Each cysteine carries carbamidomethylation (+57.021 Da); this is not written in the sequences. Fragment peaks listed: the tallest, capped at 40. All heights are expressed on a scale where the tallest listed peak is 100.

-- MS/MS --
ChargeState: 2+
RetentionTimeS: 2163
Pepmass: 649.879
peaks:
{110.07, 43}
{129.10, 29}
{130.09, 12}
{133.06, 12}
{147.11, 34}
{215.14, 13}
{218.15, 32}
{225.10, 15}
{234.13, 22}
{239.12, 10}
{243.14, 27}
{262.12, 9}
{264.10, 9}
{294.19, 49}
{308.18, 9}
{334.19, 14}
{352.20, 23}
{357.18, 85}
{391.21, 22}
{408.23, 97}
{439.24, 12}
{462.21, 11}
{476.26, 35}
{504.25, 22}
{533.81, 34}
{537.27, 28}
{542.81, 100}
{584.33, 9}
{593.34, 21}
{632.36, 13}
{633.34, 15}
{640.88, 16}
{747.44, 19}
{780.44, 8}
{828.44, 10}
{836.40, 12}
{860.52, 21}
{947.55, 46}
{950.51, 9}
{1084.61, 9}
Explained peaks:
- immonium H, 110.07
- y1-H2O+, 129.10
- y1-NH3+, 130.09
- y1+, 147.11
- b2+, 215.14
- y2+, 218.15
- HS internal, 225.10
- TH internal, 239.12
- IE internal, 243.14
- b3-H2O+, 334.19
- b3+, 352.20
- b4+, 439.24
- y10-H2O++, 533.81
- y10++, 542.81
- y11-H2O++, 584.33
- y11++, 593.34
- precursor-H2O++, 640.88
- y7+, 747.44
- b7+, 780.44
- y8+, 860.52
- y9+, 947.55
- b9-H2O+, 950.51
- y10+, 1084.61
Interpretation: LTHSIEVSTIAK
Est. probability: 80%
Close rivals: LTHSLEVSTIAK [15%]

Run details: Conditions of this sample: material: bacterial cells; medium: meat simulation medium; time: exponential growth phase. For digestion, trypsin was used. MS instrument: Q Exactive HF-X | fragmentation: HCD.